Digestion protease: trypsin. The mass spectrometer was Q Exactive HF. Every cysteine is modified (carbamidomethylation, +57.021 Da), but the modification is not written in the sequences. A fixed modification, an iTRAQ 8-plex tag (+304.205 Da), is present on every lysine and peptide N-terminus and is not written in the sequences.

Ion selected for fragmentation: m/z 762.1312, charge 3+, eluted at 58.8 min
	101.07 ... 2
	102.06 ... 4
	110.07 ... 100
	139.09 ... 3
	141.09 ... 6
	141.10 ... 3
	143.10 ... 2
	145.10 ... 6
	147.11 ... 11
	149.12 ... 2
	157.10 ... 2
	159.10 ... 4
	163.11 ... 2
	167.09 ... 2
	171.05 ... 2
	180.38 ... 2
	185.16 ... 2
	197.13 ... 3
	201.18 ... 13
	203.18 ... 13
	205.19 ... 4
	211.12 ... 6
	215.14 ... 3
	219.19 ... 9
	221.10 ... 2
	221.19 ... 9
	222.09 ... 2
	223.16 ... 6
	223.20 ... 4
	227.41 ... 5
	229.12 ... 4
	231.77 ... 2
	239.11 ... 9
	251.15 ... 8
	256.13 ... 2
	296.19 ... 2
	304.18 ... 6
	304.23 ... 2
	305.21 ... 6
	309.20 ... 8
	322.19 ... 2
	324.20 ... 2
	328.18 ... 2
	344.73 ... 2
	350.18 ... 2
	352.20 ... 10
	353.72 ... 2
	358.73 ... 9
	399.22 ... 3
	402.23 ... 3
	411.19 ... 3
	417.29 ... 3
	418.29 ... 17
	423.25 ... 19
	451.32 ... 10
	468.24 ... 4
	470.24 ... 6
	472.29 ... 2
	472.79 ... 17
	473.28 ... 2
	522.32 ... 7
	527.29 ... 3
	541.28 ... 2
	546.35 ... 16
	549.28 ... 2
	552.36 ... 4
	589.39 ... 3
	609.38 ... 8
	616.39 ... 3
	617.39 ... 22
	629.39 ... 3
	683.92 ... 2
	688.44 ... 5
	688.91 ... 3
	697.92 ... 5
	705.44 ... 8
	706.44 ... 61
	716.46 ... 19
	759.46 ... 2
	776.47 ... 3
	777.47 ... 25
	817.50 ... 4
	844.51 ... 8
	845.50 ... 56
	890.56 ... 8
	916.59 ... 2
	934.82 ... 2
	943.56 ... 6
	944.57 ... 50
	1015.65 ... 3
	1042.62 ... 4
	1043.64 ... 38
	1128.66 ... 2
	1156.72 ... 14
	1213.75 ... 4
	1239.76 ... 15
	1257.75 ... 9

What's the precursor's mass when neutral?
The expression (m/z − 1.00728) × 3 evaluates to 2283.372 Da.

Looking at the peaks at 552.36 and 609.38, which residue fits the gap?
Gap of 57.02 observed, consistent with residue mass 57.02 for glycine (G).

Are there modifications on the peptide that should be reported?
The answer is no.

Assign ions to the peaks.
101.07 Imm-Q, 102.06 Imm-E, 110.07 Imm-H, 211.12 internal TH-CO, 221.10 internal TH-H2O, 223.16 internal HL-CO, 229.12 internal VE, 239.11 internal TH, 251.15 internal HL, 296.19 y3-H2O++, 322.19 internal HLA, 328.18 internal VEV, 352.20 internal ITH, 353.72 y4++, 399.22 internal AVEV, 418.29 b1+, 451.32 y1+, 546.35 b2+, 552.36 y2+, 589.39 a3+, 609.38 y3+, 617.39 b3+, 688.91 b10-H2O++, 697.92 b10++, 706.44 y4+, 716.46 b4+, 759.46 y5-H2O+, 777.47 y5+, 817.50 a5+, 845.50 b5+, 890.56 y6+, 944.57 b6+, 1043.64 b7+, 1128.66 y8+, 1156.72 b8+, 1239.76 b9-H2O+, 1257.75 b9+

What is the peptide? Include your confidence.
LQAVEVVITHLAPGTK (99%)

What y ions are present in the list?
y1, y2, y3, y4, y5, y6 and y8.

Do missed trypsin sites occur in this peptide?
None present.

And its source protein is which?
Calcium regulated heat stable protein 1 (CARHSP1, A0A8C2R3V5), residues 161 to 176.

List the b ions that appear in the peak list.
b1, b2, b3, b4, b5, b6, b7, b8, b9 and b10.